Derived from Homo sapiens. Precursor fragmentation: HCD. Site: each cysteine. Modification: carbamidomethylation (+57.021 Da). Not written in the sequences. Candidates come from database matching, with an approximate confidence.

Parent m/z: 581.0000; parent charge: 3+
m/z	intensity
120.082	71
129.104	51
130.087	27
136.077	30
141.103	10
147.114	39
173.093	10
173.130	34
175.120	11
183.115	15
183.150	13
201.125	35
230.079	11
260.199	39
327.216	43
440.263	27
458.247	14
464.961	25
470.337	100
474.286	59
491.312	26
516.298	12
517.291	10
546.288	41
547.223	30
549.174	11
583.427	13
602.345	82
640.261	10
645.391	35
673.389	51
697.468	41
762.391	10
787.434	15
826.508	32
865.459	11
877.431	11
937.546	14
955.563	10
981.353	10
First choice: RAVFQANQENLPILK
Confidence: confident, 99%
Next best: none
Modifications: none; Chemical formula: C78H129N23O22; Error: +5.7 ppm; Protein: Sodium/potassium-transporting ATPase subunit alpha-1 (ATP1A1, P05023); Species: Homo sapiens; Observed mass: 1739.978 Da
Marked peaks: 120.082: imm(F); 129.104: y1-H2O; 130.087: y1-NH3; 147.114: y1; 260.199: y2; 327.216: b3; 458.247: b8++; 470.337: y4; 474.286: b4; 583.427: y5; 602.345: b5; 645.391: a6; 673.389: b6; 697.468: y6; 787.434: b7; 826.508: y7; 937.546: y8-NH3